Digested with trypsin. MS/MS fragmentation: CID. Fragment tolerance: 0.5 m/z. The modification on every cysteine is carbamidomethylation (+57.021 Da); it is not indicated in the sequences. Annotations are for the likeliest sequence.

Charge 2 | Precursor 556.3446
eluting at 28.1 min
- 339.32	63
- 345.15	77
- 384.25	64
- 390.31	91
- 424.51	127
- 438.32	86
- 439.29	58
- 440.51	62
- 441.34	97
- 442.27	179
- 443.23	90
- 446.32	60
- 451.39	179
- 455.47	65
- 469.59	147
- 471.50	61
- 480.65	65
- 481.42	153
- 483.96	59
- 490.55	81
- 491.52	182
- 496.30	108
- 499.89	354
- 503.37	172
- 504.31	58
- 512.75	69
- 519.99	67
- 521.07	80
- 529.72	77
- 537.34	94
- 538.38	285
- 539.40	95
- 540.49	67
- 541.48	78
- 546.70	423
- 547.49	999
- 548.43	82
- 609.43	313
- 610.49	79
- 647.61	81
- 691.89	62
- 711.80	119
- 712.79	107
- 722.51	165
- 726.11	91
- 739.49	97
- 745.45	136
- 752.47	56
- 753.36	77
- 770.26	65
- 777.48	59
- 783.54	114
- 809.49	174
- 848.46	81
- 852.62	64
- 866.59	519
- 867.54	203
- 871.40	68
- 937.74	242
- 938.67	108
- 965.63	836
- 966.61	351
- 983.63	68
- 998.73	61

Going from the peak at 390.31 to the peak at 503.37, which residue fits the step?
It works out to 113.06, which fits leucine or isoleucine (L/I) (residue mass 113.08).

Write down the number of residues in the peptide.
It contains 10 residues.

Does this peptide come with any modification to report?
The answer is no.

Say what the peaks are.
y_4	390.31
y_5	503.37
y_7	745.45
y_8(2+)	451.39
y_9	998.73
y_9(2+)	499.89
b_5	609.43
b_6	722.51
b_7	809.49
b_8	866.59
b_9	965.63
b_8-H2O	848.46
a_3	339.32
prec-H2O(2+)	547.49
y_5 M+1	504.31
b_5 M+1	610.49
b_8 M+1	867.54
b_9 M+1	966.61

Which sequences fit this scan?
IPRIELSGVK (99%)

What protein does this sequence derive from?
Polyketide biosynthesis acyl-carrier-protein AcpK (acpK, Q7PC63), residues 57 to 66.

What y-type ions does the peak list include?
y4, y5, y7, y8 and y9.